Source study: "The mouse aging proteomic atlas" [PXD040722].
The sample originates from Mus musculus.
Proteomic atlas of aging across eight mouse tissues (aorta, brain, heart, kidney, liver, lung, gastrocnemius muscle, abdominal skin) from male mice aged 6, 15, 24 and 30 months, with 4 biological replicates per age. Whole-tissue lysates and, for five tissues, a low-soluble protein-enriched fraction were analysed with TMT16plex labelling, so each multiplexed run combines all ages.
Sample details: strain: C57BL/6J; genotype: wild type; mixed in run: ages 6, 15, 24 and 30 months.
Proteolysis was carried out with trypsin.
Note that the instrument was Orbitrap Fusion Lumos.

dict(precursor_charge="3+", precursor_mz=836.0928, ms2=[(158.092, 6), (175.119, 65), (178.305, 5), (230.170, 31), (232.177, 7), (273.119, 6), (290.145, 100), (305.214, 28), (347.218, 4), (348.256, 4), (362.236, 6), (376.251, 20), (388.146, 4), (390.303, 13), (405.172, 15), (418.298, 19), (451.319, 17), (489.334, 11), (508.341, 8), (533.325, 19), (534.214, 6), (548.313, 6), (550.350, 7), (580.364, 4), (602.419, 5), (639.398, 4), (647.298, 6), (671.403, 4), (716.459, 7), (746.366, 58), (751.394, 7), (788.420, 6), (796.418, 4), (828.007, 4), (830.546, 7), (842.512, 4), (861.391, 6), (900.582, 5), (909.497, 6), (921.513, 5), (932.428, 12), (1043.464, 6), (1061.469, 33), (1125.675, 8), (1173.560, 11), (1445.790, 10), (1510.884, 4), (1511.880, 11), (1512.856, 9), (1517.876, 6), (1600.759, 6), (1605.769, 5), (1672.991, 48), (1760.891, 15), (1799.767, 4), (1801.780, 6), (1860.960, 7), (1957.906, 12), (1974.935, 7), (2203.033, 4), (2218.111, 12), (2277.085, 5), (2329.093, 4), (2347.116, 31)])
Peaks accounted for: 175.119 is y1 | 290.145 is y2 | 405.172 is y3 | 534.214 is y4 | 647.298 is y5 | 746.366 is y6 | 861.391 is y7 | 932.428 is y8 | 1061.469 is y9 | 418.298 is b1 | 533.325 is b2 | 751.394 is b3 | 1445.790 is b6 | 1760.891 is b9 | 158.092 is y1-17 | 273.119 is y2-17 | 388.146 is y3-17 | 1043.464 is y9-18 | 390.303 is a1 | 305.214 is tag ion
Putative peptide: [TMTpro]-IDW[Dioxidation]FK[TMTpro]DEADVLEDDR
Estimated confidence: 0.90
Mods: a TMTpro tag on the N-terminus, dioxidation on W3 and a TMTpro tag on K5
Chemical formula: C98[13C]14H170N22[15N]4O38
Monoisotopic mass: 2505.2520 Da
Precursor mass error: +1.8 ppm
Intensity explained: 53%
From protein: Titin (Ttn, A2ASS6)
Protein positions: 18639-18653
Organism: Mus musculus
Order not shown by the fragments: F4-D6